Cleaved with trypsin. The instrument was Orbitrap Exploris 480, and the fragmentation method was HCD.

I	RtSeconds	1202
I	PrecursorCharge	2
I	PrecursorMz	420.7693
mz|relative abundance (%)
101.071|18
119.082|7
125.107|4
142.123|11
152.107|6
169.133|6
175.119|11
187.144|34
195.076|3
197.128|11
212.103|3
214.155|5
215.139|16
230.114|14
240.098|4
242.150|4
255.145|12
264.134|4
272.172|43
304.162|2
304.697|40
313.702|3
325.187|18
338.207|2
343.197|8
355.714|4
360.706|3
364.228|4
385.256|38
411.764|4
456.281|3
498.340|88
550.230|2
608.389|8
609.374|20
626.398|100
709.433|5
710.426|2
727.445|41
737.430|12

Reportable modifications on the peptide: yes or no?
No reportable modification.

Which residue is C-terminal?
Arginine, i.e. R.

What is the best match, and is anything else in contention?
LTQIIPR
Est. probability: 99%

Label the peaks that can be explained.
101.071 is immonium Q, 175.119 is y1+, 187.144 is a2+, 197.128 is b2-H2O+, 212.103 is int(TQ-H2O), 214.155 is int(QI-CO), 215.139 is b2+, 230.114 is int(TQ), 242.150 is int(QI), 255.145 is y2-NH3+, 272.172 is y2+, 313.702 is y5++, 325.187 is b3-H2O+, 343.197 is b3+, 355.714 is y6-NH3++, 364.228 is y6++, 385.256 is y3+, 411.764 is parent-H2O++, 456.281 is b4+, 498.340 is y4+, 609.374 is y5-NH3+, 626.398 is y5+, 709.433 is y6-H2O+, 710.426 is y6-NH3+, 727.445 is y6+

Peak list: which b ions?
b2, b3 and b4.

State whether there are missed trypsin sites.
No missed cleavages.